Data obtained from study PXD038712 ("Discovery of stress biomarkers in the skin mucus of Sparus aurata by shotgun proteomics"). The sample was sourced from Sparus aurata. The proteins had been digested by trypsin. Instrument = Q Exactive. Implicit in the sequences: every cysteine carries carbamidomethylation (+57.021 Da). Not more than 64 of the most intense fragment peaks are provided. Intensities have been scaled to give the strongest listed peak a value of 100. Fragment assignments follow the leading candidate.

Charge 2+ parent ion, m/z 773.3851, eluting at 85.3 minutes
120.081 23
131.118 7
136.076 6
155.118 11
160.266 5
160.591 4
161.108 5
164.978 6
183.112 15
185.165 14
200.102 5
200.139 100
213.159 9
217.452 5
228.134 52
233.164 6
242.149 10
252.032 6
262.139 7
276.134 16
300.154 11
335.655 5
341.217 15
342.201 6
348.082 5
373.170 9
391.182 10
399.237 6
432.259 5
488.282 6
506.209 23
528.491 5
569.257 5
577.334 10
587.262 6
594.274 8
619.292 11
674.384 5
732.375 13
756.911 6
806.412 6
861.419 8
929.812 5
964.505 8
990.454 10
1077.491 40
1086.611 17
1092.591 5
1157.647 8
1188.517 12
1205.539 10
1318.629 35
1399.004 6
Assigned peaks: {"262.139": "y2", "391.182": "y3", "506.209": "y4", "619.292": "y5", "732.375": "y6", "861.419": "y7", "990.454": "y8", "1077.491": "y9", "1318.629": "y11", "228.134": "b2", "341.217": "b3", "373.170": "y3-H2O", "1188.517": "y10-NH3", "594.274": "y10-H2O^2+", "200.139": "a2", "242.149": "int. LQ", "342.201": "int. LLD"}
Likeliest peptide: NILQSEELLDEDK
How sure: secure, 99%
Other candidates: n/a
Modified residues: none
Molecular formula: C65H108N16O27
Calculated monoisotopic mass: 1544.7570 Da
Precursor mass error: -0.9 ppm
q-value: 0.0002
Source protein: Envoplakin-like (LOC115575925, A0A671U1Y1)
Observed mass: 1544.756 Da